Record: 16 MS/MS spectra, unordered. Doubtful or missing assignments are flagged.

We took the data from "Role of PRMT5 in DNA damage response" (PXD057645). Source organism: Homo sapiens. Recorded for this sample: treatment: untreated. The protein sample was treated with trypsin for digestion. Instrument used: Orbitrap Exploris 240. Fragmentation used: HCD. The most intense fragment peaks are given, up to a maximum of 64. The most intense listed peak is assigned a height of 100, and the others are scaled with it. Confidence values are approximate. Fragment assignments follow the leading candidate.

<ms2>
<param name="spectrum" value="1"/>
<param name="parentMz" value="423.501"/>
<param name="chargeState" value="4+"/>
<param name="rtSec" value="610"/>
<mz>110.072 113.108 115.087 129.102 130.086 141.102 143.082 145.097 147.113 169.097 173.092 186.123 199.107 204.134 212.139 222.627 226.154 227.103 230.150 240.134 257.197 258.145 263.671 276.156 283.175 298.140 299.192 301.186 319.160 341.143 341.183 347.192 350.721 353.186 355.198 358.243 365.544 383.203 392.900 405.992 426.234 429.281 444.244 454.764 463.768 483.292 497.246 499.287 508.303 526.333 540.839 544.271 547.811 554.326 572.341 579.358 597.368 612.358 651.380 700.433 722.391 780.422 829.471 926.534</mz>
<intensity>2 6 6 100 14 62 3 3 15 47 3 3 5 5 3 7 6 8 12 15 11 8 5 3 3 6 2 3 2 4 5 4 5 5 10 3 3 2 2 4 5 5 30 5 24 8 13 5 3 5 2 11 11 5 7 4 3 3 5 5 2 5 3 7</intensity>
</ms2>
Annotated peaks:
y1 +K	147.113
y2 +E	276.156
y3 +A	347.192
y4 +P	444.244
y4++	222.627
y5 +K	572.341
y6 +K	700.433
y6++	350.721
y7 +E	829.471
y8 +P	926.534
y8++	463.768
y9++ +A	499.287
y10++ +P	547.811
y10+++	365.544
y14+++	508.303
b2 +[+26.0157]-AA	169.097
b3 +A	240.134
b4 +T	341.183
b6 +KK	597.368
b6++	299.192
y1-H2O	129.102
y1-NH3	130.086
y2-H2O	258.145
y4-H2O	426.234
y5-H2O	554.326
y8-H2O++	454.764
b6-H2O	579.358
a2	141.102
a3	212.139
internal AA-CO	115.087
internal AA	143.082
internal AT-CO	145.097
internal AT	173.092
internal PE-CO	199.107
internal KP	226.154
internal PE	227.103
internal TK	230.150
internal KK	257.197
internal ATK-H2O	283.175
internal APE	298.140
internal ATK	301.186
internal PEK	355.198
internal TKK	358.243
internal ATKK	429.281
internal PEKK	483.292
internal PAPEKK	651.380
Hits: {"[+26.0157]-AAATKKPAPEKKPAEK": 0.85, "something else": 0.15}
Explained intensity: 86% | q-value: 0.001 | Source protein: Large ribosomal subunit protein uL4 (RPL4, P36578) | Position in protein: 401-416 | Organism: Homo sapiens | Residues whose order the peaks leave open: A1-A2

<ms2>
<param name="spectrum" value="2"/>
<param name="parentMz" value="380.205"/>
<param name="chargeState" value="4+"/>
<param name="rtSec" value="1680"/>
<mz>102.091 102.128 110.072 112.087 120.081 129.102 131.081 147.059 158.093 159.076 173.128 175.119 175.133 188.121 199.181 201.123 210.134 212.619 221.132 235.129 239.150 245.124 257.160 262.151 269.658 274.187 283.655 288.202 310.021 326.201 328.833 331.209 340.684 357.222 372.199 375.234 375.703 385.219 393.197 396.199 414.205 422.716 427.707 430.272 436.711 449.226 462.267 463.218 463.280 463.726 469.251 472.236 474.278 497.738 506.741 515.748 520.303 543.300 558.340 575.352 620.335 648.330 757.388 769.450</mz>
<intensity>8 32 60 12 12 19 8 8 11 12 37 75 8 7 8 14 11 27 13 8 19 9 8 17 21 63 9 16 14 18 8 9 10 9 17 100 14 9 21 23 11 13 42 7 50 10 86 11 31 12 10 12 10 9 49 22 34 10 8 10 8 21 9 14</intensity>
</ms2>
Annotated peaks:
y1 +R	175.119
y2 +V	274.187
y3 +T	375.234
y3++	188.121
y5 +SL	575.352
b4	474.278
b5 +C[+71.0371]	648.330
b6++ +H	393.197
b7++ +S	436.711
b8++ +A	472.236
b9++ +S	515.748
y1-NH3	158.093
y2-NH3	257.160
y3-H2O	357.222
b2-NH3	239.150
b2-NH3++	120.081
b7-H2O++	427.707
b9-H2O++	506.741
a5	620.335
prec-H2O++++	375.703
internal SA-CO	131.081
internal SA	159.076
internal SL-CO	173.128
internal SL	201.123
imm H	110.072
imm R-NH3	112.087
Hits: {"VRFAC[+71.0371]HSASLTVR": 0.70, "something else": 0.30}

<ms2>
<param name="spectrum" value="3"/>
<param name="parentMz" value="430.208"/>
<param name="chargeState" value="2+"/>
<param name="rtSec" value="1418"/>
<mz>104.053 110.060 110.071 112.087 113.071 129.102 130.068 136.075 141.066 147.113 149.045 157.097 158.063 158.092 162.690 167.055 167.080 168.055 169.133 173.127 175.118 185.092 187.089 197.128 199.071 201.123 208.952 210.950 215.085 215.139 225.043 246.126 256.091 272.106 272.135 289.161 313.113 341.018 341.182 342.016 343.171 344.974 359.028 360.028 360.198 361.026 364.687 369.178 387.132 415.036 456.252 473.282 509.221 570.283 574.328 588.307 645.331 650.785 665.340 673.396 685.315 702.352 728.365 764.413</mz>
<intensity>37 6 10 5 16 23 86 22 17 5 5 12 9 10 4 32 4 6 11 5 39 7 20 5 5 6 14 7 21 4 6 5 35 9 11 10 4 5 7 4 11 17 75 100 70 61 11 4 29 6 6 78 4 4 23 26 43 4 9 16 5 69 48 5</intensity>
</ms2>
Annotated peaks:
y1 +R	175.118
y2 +N	289.161
y3 +A	360.198
y4 +I	473.282
y5 +D	588.307
y6 +G	645.331
y7 +G	702.352
b1 +[+26.0157]-M	158.063
b2 +G	215.085
b3 +G	272.106
b4 +D	387.132
y1-NH3	158.092
y2-NH3	272.135
y3-NH3	343.171
y4-NH3	456.252
a1	130.068
a2	187.089
imm M	104.053
imm R-NH3	112.087
Hits: {"[+26.0157]-MGGDIANR": 0.90}
Explained intensity: 46% | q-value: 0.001 | Source protein: Proliferation-associated protein 2G4 (PA2G4, Q9UQ80) | Position in protein: 23-30 | Organism: Homo sapiens | Residues whose order the peaks leave open: none

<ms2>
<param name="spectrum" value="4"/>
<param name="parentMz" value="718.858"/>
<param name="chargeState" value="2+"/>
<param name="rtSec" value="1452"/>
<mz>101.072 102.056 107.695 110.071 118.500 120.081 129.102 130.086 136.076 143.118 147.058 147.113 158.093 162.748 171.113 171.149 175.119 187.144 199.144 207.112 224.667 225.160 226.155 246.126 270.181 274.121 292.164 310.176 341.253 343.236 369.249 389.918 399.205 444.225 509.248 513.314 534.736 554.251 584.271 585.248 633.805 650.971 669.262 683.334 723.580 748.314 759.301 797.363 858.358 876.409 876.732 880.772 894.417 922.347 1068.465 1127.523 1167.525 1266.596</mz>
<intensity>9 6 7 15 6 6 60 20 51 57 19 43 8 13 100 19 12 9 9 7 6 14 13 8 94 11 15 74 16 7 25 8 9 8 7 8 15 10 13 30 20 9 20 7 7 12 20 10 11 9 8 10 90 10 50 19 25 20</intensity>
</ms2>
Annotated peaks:
y1 +K	147.113
y2 +Y	310.176
y4 +ED	554.251
y6 +KD	797.363
y7 +P	894.417
y8 +C[+71.0371]	1068.465
y8++	534.736
y9 +V	1167.525
y9++	584.271
y10 +V	1266.596
y10++	633.805
y11++ +V	683.334
b2 +AV	171.113
b3 +V	270.181
b4 +V	369.249
y1-H2O	129.102
y1-NH3	130.086
y2-H2O	292.164
y7-H2O	876.409
a2	143.118
a4	341.253
internal VV-CO	171.149
internal VV	199.144
internal PK	226.155
internal VC[+71.0371]-CO	246.126
internal VC[+71.0371]	274.121
internal PKDED	585.248
internal PKDEDY	748.314
imm E	102.056
imm Y	136.076
Hits: {"AVVVC[+71.0371]PKDEDYK": 0.90}
Explained intensity: 76% | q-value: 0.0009 | Source protein: Heterogeneous nuclear ribonucleoprotein U (HNRNPU, Q00839) | Position in protein: 603-614 | Organism: Homo sapiens | Residues whose order the peaks leave open: K7-D8, E9-D10

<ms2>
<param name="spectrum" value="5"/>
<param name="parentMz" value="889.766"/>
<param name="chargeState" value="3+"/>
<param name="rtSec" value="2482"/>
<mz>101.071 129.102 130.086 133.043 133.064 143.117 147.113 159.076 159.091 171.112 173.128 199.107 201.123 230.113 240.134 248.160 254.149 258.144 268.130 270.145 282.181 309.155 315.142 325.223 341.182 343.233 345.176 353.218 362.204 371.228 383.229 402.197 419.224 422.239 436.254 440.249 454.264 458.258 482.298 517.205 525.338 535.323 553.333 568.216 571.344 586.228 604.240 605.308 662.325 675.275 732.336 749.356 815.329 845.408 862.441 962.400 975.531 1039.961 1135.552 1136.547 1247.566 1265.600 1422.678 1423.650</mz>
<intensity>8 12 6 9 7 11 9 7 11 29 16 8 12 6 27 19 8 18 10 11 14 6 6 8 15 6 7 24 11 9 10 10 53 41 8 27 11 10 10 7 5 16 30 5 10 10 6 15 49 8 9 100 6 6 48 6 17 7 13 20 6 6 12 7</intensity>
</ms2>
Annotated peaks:
y1 +K	147.113
y2 +T	248.160
y3 +N	362.204
y4 +G	419.224
y5 +W	605.308
y6 +G	662.325
y7 +S	749.356
y8 +I	862.441
y9 +L	975.531
y10 +C[+57.0215]	1135.552
y13 +GTQ[+0.9840]	1422.678
b2 +VA	171.112
b3 +S	258.144
b4 +I	371.228
b5 +S	458.258
b6 +L	571.344
y1-H2O	129.102
y1-NH3	130.086
y3-NH3	345.176
y4-NH3	402.197
y7-NH3	732.336
y8-NH3	845.408
y11-NH3	1247.566
y20-H2O++	1039.961
b3-H2O	240.134
b4-H2O	353.218
b5-H2O	440.249
b6-H2O	553.333
a2	143.117
a4	343.233
internal AS	159.076
internal SI-CO	173.128
internal PT	199.107
internal SI	201.123
internal ASA	230.113
internal PTSC[+57.0215]A	517.205
internal PTSC[+57.0215]AS	604.240
imm C(cam)	133.043
imm W	159.091
Hits: {"VASISLPTSC[+57.0215]ASAGTQ[+0.9840]C[+57.0215]LISGWGNTK": 0.80, "VASISLPTSC[+57.0215]ASAGTQC[+57.0215]LISGWGNTK as its M+1 isotope": 0.15}
A deamidated peptide is hard to tell from a heavier isotope of the unmodified one.
Source protein: Serine protease 1 (PRSS1, P00760) | Position in protein: 123-148 | Organism: Bos taurus

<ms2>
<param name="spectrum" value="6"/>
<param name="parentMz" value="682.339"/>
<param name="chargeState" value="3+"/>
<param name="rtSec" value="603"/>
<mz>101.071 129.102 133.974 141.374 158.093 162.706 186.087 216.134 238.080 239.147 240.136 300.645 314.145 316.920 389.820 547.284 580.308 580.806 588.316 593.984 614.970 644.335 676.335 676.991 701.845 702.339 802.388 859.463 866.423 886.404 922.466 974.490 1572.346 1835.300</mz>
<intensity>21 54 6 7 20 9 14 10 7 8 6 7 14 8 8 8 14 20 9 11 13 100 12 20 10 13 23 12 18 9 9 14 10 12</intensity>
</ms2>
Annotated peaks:
y5	547.284
y6 +P	644.335
y8 +SK	859.463
y9 +D	974.490
y11++ +GK	580.308
y13++ +QN[+0.9840]	701.845
y15++ +SN	802.388
y16++ +K	866.423
b2 +NA	186.087
b3 +Q	314.145
b8	886.404
a2	158.093
prec-H2O+++	676.335
internal KS	216.134
imm Q	101.071
y11++ isotope	580.806
Hits: {"NAQKSNQN[+0.9840]GKDSKPSSTPR": 0.95}
Explained intensity: 59% | Source protein: Nucleophosmin (NPM1, P06748) | Position in protein: 203-221 | Organism: Homo sapiens | Residues whose order the peaks leave open: N1-A2, S5-N6, Q7-N8, G9-K10, S12-K13, S15-R19

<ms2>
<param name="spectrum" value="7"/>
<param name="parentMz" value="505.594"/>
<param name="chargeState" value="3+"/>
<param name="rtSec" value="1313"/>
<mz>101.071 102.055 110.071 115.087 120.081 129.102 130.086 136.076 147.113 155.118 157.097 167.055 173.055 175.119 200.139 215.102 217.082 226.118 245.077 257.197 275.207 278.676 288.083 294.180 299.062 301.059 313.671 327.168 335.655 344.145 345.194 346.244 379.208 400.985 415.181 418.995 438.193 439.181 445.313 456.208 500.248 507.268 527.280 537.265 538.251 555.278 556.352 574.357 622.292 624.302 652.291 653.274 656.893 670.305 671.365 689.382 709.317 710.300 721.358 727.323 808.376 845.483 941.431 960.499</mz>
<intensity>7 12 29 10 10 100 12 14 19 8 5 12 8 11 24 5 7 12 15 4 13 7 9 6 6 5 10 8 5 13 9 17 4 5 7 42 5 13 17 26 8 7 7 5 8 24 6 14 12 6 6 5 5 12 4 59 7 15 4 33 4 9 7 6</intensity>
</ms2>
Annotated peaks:
y1 +K	147.113
y2 +K	275.207
y3 +A	346.244
y4 +V	445.313
y5 +E	574.357
y6 +D	689.382
y6++	345.194
y9 +DGV	960.499
b1 +[+26.0157]-K	155.118
b3 +GD	327.168
b4 +E	456.208
b5 +V	555.278
b6 +D	670.305
b6++	335.655
b7 +G	727.323
b9 +VD	941.431
y1-H2O	129.102
y1-NH3	130.086
y2-H2O	257.197
y5-H2O	556.352
y5-H2O++	278.676
y6-H2O	671.365
b4-H2O	438.193
b4-NH3	439.181
b5-H2O	537.265
b5-NH3	538.251
b6-H2O	652.291
b6-NH3	653.274
b7-H2O	709.317
b7-NH3	710.300
b8-H2O	808.376
a5	527.280
internal GV	157.097
internal GD	173.055
internal AK	200.139
internal VD	215.102
internal DE-CO	217.082
internal DE	245.077
internal DEV	344.145
internal DEVA	415.181
imm E	102.055
Hits: {"[+26.0157]-KGDEVDGVDEVAKK": 0.90}
Explained intensity: 70% | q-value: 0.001 | Source protein: Poly [ADP-ribose] polymerase 1 (PARP1, P09874) | Position in protein: 209-222 | Organism: Homo sapiens | Residues whose order the peaks leave open: G2-D3

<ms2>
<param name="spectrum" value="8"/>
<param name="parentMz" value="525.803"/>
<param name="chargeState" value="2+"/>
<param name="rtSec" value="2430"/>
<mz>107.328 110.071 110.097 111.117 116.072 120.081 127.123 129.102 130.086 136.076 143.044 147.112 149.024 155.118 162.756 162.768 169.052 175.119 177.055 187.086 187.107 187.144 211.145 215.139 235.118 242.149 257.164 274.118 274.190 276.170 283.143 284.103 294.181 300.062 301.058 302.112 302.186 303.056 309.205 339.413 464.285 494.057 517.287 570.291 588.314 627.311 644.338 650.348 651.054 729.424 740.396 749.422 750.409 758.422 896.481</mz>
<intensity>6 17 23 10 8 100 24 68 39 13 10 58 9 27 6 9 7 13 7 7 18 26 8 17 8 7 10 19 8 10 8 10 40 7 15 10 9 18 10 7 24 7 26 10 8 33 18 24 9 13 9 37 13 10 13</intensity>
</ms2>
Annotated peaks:
y1 +K	147.112
y2 +F	294.181
y4 +GI	464.285
y6 +AD	650.348
y7 +V	749.422
y8 +F	896.481
b1 +[+26.0157]-K	155.118
b2 +F	302.186
b6	644.338
y1-H2O	129.102
y1-NH3	130.086
y2-H2O	276.170
b5-NH3	570.291
b6-NH3	627.311
b7-NH3	740.396
a1	127.123
a2	274.190
prec-NH3++	517.287
imm F	120.081
Hits: {"[+26.0157]-KFVADGIFK": 0.90}
Explained intensity: 59% | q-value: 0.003 | Source protein: Small ribosomal subunit protein uS3 (RPS3, P23396) | Position in protein: 10-18 | Organism: Homo sapiens | Residues whose order the peaks leave open: A4-D5

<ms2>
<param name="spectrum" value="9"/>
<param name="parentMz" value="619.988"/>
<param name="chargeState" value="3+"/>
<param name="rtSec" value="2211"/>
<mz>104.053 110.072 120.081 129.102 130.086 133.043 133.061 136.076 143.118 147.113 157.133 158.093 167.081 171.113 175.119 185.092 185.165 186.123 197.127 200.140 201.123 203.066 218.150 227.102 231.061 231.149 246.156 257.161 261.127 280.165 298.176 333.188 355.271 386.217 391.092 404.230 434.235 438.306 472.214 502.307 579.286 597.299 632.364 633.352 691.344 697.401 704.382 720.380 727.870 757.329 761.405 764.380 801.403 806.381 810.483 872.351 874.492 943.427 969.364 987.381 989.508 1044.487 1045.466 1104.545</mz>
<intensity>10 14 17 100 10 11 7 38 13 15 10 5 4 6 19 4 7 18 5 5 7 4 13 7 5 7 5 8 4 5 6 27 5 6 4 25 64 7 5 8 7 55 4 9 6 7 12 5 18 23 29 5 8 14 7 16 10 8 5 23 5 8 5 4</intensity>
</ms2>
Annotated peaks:
y1 +K	147.113
y2 +A	218.150
y6	691.344
y8 +HN[+0.9840]	943.427
y8++	472.214
y9 +T	1044.487
y10++ +L	579.286
y13++ +PSL	727.870
y14++ +F	801.403
b3 +AGK	257.161
b4 +F	404.230
y1-H2O	129.102
y1-NH3	130.086
y2-H2O	200.140
y2-NH3	201.123
b3-H2O++	120.081
b4-H2O	386.217
internal PSL-H2O	280.165
internal PSL	298.176
imm M	104.053
imm H	110.072
Hits: {"AGKFPSLLTHN[+0.9840]ENMVAK": 0.95}
Explained intensity: 36% | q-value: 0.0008 | Source protein: Large ribosomal subunit protein uL1 (RPL10A, P62906) | Position in protein: 131-147 | Organism: Homo sapiens | Residues whose order the peaks leave open: A1-K3, P5-L7, H10-N11, E12-V15

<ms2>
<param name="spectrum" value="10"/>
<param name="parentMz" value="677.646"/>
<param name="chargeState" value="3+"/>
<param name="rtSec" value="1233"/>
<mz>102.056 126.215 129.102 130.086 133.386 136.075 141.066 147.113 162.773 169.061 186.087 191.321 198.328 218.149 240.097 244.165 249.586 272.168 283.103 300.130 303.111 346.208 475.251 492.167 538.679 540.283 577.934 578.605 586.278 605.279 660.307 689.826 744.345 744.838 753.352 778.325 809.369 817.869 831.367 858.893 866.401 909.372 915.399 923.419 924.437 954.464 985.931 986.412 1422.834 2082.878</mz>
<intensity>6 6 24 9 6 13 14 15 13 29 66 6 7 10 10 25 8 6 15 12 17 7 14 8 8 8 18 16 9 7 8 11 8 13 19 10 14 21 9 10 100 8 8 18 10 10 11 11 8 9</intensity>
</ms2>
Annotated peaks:
y1 +K	147.113
y2 +A	218.149
y3 +Q	346.208
y4 +E	475.251
y12++	753.352
y13++ +E	817.869
y14++ +P	866.401
y14+++	577.934
y15++ +N	923.419
b2 +AN	186.087
b3 +N	300.130
y1-H2O	129.102
y1-NH3	130.086
y12-H2O++	744.345
y12-NH3++	744.838
b2-NH3	169.061
b3-NH3	283.103
imm E	102.056
Hits: {"ANNPEQNRLSEC[+57.0215]E[+14.0157]EQAK": 0.45, "ANNPEQNRLSE[+14.0157]C[+57.0215]EEQAK": 0.30, "ANNPEQNR[+14.0157]LSEC[+57.0215]EEQAK": 0.10, "something else": 0.15}
The doubt is over which residue is modified.
Source protein: Staphylococcal nuclease domain-containing protein 1 (SND1, Q7KZF4) | Position in protein: 141-157 | Organism: Homo sapiens

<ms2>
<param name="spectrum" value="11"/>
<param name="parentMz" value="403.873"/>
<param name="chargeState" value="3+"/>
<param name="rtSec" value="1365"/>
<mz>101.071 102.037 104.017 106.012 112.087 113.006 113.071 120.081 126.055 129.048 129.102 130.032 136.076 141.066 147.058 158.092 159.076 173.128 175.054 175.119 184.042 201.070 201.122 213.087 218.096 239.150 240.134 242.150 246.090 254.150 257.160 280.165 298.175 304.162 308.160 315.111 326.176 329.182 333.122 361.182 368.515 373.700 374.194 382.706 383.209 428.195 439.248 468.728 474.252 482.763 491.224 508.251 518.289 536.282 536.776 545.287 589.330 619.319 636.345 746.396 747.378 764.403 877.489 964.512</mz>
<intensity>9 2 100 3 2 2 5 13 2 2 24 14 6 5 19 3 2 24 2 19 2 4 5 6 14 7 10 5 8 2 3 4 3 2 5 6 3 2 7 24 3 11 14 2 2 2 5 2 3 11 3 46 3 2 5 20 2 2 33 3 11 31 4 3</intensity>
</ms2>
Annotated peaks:
y1 +R	175.119
y2 +E	304.162
y3 +G	361.182
y4 +F	508.251
y5 +K	636.345
y6 +Q	764.403
y6++	382.706
y7 +L	877.489
y7++	439.248
y8 +S	964.512
y8++	482.763
b2 +C[+71.0371]A	246.090
b3 +S	333.122
y1-NH3	158.092
y4-NH3	491.224
y5-NH3	619.319
y6-H2O	746.396
y6-NH3	747.378
y6-H2O++	373.700
y6-NH3++	374.194
y8-NH3++	474.252
b3-H2O	315.111
b4-H2O	428.195
a1	147.058
a2	218.096
internal AS-H2O	141.066
internal AS	159.076
internal SL-CO	173.128
internal SL	201.122
internal LQ	242.150
internal QK	257.160
internal SLQ	329.182
imm Q	101.071
imm R-NH3	112.087
imm F	120.081
Hits: {"C[+71.0371]ASLQKFGER": 0.35, "C[+71.0371]ASIQKFGER": 0.35, "something else": 0.30}
Leucine and isoleucine cannot be told apart here.

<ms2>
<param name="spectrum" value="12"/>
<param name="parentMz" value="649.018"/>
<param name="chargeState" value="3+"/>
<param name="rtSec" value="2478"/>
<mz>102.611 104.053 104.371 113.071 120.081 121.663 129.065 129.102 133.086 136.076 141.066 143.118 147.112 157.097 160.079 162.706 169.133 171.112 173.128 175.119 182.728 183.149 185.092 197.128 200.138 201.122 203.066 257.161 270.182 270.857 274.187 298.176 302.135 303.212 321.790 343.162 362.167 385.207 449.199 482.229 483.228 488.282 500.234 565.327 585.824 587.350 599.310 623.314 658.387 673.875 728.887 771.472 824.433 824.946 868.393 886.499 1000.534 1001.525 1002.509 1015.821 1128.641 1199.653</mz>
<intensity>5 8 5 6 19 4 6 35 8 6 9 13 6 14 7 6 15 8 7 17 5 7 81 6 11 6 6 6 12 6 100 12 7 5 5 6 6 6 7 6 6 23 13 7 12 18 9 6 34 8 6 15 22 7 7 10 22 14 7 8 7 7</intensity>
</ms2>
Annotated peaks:
y1 +R	175.119
y2 +V	274.187
y4 +VD	488.282
y5 +V	587.350
y6 +A	658.387
y7 +L	771.472
y8 +D	886.499
y9 +N	1000.534
y10 +K	1128.641
y12++ +FA	673.875
y15++ +SDV	824.433
b2 +[+26.0157]-TG	185.092
b3 +I	298.176
b4 +S	385.207
b5 +D	500.234
y2-NH3	257.161
b5-H2O	482.229
a2	157.097
a3	270.182
internal GI-CO	143.118
internal GI	171.112
internal IS-CO	173.128
internal AK	200.138
internal IS	201.122
internal SD	203.066
internal SDV	302.135
internal NDL	343.162
internal SDVF	449.199
imm F	120.081
Hits: {"[+26.0157]-TGISDVFAKNDLAVVDVR": 0.90}
Explained intensity: 66% | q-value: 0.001 | Source protein: Nucleolin (NCL, P19338) | Position in protein: 325-342 | Organism: Homo sapiens | Residues whose order the peaks leave open: T1-G2, F7-A8, V15-D16

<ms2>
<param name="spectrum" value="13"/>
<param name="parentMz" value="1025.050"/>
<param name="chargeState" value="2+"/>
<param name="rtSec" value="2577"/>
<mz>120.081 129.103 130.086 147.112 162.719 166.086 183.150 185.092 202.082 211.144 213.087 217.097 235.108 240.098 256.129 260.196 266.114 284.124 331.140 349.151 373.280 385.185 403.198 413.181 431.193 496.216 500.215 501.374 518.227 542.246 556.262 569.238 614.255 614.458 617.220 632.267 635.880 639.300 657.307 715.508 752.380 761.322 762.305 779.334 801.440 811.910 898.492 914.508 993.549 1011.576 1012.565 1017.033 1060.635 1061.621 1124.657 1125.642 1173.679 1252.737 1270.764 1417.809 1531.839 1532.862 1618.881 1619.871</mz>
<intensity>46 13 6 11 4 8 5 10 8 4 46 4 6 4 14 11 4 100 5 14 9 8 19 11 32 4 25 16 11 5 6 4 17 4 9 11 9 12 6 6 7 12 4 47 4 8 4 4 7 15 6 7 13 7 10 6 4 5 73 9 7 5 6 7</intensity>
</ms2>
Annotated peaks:
y1 +K	147.112
y2 +L	260.196
y3 +L	373.280
y4 +K	501.374
y5 +I	614.458
y6 +T	715.508
y9 +SEE	1060.635
y11 +PI	1270.764
y11++	635.880
y12 +F	1417.809
y14 +SN	1618.881
b2 +[+26.0157]-EG	213.087
b3 +A	284.124
b4 +F	431.193
b5 +S	518.227
b6 +N	632.267
b7 +F	779.334
y1-H2O	129.103
y1-NH3	130.086
y11-H2O	1252.737
y14-NH3++	801.440
b3-H2O	266.114
b4-H2O	413.181
b5-H2O	500.215
b6-H2O	614.255
b7-H2O	761.322
b7-NH3	762.305
a2	185.092
a3	256.129
a4	403.198
internal PI-CO	183.150
internal SN	202.082
internal PI	211.144
internal FS-H2O	217.097
internal FS	235.108
internal FSN-H2O	331.140
internal FSN	349.151
internal FSNF	496.216
internal PISEE	556.262
internal PISEET	657.307
imm F	120.081
y14 isotope	1619.871
Hits: {"[+26.0157]-EGAFSNFPISEETIKLLK": 0.90}
Explained intensity: 82% | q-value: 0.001 | Residues whose order the peaks leave open: E1-G2, P8-I9, S10-E12

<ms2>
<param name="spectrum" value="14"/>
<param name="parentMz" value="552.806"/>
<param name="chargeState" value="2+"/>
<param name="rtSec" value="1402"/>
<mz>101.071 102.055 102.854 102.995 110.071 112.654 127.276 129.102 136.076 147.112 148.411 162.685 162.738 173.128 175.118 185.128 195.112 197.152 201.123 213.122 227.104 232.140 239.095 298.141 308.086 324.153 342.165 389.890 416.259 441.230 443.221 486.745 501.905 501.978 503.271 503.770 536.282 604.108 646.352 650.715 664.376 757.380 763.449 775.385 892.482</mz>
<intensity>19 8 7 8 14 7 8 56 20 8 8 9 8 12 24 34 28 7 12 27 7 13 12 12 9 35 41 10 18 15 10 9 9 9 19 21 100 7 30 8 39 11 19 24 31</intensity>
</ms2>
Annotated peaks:
y1 +R	175.118
y4 +PTY	536.282
y5 +K	664.376
y6 +V	763.449
y7 +E	892.482
b2 +[+26.0157]-VS	213.122
b3 +E	342.165
b4 +V	441.230
b2-H2O	195.112
b3-H2O	324.153
a2	185.128
imm E	102.055
imm Y	136.076
Hits: {"[+26.0157]-VSEVKPTYR": 0.80, "something else": 0.20}

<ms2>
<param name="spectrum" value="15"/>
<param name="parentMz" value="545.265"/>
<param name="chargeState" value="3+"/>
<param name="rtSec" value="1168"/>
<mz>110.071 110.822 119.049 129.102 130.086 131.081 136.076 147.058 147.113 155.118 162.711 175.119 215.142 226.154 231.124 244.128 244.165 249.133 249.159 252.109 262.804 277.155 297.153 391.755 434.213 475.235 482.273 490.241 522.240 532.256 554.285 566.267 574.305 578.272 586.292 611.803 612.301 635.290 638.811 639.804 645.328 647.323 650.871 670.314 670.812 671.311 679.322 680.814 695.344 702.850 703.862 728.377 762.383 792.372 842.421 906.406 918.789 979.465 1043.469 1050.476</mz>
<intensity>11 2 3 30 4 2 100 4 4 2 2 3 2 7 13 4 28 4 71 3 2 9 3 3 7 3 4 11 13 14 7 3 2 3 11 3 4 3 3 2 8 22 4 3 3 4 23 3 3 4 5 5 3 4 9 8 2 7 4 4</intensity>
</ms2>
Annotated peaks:
y1 +K	147.113
y2 +P	244.165
y4 +GC[+71.0371]	475.235
y5 +G	532.256
y6 +L	645.328
y7 +M[+15.9949]	792.372
y8 +N	906.406
y9 +H	1043.469
y9++	522.240
y10++ +K	586.292
y12++ +AD	679.322
b2 +YI	277.155
b6	728.377
b7 +N	842.421
y1-H2O	129.102
y1-NH3	130.086
y2-H2O	226.154
y9-CH4SO++	490.241
y10-CH4SO++	554.285
y11-NH3++	635.290
y12-CH4SO++	647.323
y12-H2O++	670.314
y12-NH3++	670.812
a2	249.159
internal DK	244.128
internal HN	252.109
imm H	110.071
imm Y	136.076
y12-NH3++ isotope	671.311
Hits: {"YIADKHNM[+15.9949]LGGC[+71.0371]PK": 0.75, "something else": 0.25}

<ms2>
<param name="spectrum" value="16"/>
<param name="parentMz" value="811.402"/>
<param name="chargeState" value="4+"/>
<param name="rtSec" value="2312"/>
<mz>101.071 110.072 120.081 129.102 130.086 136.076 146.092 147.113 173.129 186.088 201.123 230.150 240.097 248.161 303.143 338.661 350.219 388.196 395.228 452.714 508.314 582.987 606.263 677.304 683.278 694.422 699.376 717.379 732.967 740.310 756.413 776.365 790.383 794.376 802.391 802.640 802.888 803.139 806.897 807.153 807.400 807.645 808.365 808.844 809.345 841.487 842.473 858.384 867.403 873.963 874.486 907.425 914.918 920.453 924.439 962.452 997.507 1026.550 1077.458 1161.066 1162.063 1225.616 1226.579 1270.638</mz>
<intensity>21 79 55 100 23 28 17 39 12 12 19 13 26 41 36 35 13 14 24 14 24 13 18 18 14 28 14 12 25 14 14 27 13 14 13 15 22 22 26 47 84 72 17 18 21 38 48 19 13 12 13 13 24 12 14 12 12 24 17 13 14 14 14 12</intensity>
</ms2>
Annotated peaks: -
Hits: no peptide assigned